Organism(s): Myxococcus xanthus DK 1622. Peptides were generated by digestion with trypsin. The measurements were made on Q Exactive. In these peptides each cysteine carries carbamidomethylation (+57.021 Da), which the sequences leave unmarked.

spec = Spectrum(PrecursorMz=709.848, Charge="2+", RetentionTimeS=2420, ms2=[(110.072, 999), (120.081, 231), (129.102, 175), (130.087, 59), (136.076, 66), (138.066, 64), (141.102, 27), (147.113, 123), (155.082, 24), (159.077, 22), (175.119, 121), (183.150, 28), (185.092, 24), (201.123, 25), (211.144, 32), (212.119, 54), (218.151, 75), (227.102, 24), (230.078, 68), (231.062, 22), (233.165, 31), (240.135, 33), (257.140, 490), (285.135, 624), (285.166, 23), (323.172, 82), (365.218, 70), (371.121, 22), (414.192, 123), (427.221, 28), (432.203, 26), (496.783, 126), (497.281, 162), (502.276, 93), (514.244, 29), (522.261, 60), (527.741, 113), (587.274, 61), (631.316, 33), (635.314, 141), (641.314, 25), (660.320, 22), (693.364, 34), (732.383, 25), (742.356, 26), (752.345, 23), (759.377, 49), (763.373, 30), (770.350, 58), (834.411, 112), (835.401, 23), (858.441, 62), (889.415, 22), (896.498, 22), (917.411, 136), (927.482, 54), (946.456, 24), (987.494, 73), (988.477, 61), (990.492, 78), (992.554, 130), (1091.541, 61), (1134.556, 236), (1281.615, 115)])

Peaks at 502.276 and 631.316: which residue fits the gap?
That is a gap of 129.040, so it matches glutamate (E) (residue mass 129.043).

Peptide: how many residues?
It contains 11 residues.

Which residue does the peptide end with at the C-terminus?
Residue: lysine (K).

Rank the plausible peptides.
HFFEVQEHFAK
Conf.: 99%

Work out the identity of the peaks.
110.072 → H immonium
120.081 → F immonium
129.102 → y1-H2O+
130.087 → y1-NH3+
147.113 → y1+
201.123 → y2-NH3+
218.151 → y2+
257.140 → a2+
285.135 → b2+
365.218 → y3+
414.192 → b3-H2O+
432.203 → b3+
502.276 → y4+
527.741 → b8++
631.316 → y5+
641.314 → y10++
660.320 → b5+
742.356 → y6-NH3+
759.377 → y6+
770.350 → b6-H2O+
858.441 → y7+
889.415 → a7+
917.411 → b7+
987.494 → y8+
1134.556 → y9+
1281.615 → y10+

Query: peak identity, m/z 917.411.
The identity of the m/z 917.411 peak is b7+: the first 7 residues (HFFEVQE), charge 1+.

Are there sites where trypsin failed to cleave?
It has none.